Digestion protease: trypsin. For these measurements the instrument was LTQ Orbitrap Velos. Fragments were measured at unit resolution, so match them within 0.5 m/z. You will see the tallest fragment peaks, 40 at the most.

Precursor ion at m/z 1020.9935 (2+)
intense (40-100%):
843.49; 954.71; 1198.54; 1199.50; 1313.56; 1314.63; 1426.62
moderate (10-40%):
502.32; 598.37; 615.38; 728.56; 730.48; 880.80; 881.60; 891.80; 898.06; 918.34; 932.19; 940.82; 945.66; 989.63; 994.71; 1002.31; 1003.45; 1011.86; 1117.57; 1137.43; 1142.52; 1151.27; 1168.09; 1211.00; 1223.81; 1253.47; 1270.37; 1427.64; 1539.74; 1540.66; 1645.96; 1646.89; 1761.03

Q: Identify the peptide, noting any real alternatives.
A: LFIQIIDPADEDKFDFD [very strong]

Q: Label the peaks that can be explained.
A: b4+ (502.32), b5-NH3+ (598.37), b5+ (615.38), b6+ (728.56), b7+ (843.49), b16++ (954.71), y10+ (1198.54), y10+ isotope (1199.50), y11+ (1313.56), y11+ isotope (1314.63), y12+ (1426.62), y12+ isotope (1427.64), y13+ (1539.74), y13+ isotope (1540.66), b14+ (1645.96), b14+ isotope (1646.89), b15+ (1761.03)

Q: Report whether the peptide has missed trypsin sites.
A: Missed cleavages: 1; C-terminal to K13.